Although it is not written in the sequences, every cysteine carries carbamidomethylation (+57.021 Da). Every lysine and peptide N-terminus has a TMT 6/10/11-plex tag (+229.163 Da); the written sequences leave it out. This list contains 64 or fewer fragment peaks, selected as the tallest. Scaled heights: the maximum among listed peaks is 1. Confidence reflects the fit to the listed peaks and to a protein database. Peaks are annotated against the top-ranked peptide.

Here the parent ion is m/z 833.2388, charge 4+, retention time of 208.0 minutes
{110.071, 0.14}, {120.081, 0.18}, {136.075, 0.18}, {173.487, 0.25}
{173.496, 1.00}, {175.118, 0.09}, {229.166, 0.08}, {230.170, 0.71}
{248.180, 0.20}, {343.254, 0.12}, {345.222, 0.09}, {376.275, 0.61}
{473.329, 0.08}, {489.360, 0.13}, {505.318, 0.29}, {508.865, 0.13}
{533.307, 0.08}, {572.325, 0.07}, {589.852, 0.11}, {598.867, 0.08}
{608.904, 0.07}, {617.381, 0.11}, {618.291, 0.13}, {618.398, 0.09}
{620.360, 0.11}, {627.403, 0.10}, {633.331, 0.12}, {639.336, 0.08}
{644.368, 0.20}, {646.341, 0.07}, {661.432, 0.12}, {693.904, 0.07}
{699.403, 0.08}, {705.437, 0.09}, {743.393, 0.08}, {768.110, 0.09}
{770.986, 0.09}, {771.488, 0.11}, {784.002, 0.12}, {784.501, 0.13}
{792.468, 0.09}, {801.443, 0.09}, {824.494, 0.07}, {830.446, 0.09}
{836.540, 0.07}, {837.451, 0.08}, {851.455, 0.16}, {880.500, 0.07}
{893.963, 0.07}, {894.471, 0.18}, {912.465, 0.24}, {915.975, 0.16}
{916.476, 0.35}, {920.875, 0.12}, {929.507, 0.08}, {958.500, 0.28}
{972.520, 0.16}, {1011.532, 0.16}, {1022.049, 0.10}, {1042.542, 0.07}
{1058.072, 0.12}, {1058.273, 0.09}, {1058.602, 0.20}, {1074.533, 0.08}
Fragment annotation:
376.275: y1 +K
508.865: y5(2+)
608.904: y7(2+) +AE
572.325: b3 +NLD
644.368: b7(2+)
693.904: b8(2+) +V
851.455: b11(2+) +AED
915.975: b12(2+) +E
972.520: b13(2+) +L
1022.049: b14(2+) +V
230.170: tag ion
Ranked matches:
1) NLDTQKEVAEDELVAAEGLLKK - 98%
Mods: only the fixed ones | Calculated mass: 3328.9265 Da | Error: -0.1 ppm | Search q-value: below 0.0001 | Precursor neutral mass: 3328.926 Da | Residues the ladder does not order: N1-D3, T4-E7, A9-D11, A16-E17, G18-K21

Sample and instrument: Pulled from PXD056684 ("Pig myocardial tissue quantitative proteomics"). Sample organism: Sus scrofa domesticus. Recorded for this sample: strain: Large White; material: myocardial tissue. The protease used was trypsin. Spectra were acquired by HCD fragmentation; the instrument was Orbitrap Fusion.